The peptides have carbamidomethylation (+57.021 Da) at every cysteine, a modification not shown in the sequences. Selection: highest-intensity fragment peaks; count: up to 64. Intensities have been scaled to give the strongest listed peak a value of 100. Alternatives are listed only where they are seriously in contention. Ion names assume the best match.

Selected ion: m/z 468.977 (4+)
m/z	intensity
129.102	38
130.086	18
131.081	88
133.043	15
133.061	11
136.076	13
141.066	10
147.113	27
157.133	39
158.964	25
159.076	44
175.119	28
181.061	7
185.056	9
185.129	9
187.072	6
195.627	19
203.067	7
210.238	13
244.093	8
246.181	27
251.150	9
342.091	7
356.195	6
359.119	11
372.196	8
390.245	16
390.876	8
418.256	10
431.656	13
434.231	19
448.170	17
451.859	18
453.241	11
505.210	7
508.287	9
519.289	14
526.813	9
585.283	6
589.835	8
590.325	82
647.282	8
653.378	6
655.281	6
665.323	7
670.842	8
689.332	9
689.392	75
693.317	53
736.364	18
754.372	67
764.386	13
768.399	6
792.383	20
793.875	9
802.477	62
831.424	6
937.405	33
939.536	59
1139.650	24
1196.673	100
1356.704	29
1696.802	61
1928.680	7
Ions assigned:
y1+ +R 175.119
y3+ +SK 390.245
y3++ 195.627
y4+ +E 519.289
y5+ +A 590.325
y6+ +V 689.392
y7+ +L 802.477
y8+ +H 939.536
y9++ +L 526.813
y10+ +S 1139.650
y11+ +G 1196.673
y12+ +C 1356.704
y13++ +D 736.364
y14++ +D 793.875
b2+ +SA 159.076
y11-H2O++ 589.835
y15-H2O+ 1696.802
b2-H2O+ 141.066
a2+ 131.081
internal QD 244.093
internal LH 251.150
internal QDD 359.119
imm. C(cam) 133.043
Interpretation: SAQDDCGSLHLVAESKR [99%]
PTMs: only the fixed ones
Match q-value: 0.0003
Protein match: Uncharacterized protein (NVIE_023340, A0A060HM90)
Organism: Nitrososphaera viennensis

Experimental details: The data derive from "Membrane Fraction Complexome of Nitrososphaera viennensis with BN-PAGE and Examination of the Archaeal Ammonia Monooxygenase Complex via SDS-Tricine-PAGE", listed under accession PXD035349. The sample material stems from Nitrososphaera viennensis EN76. Digestion: trypsin. Tandem mass spectra were obtained on Q Exactive HF. Multiply charged fragments may be listed at their singly charged m/z, since the data were charge-deconvoluted.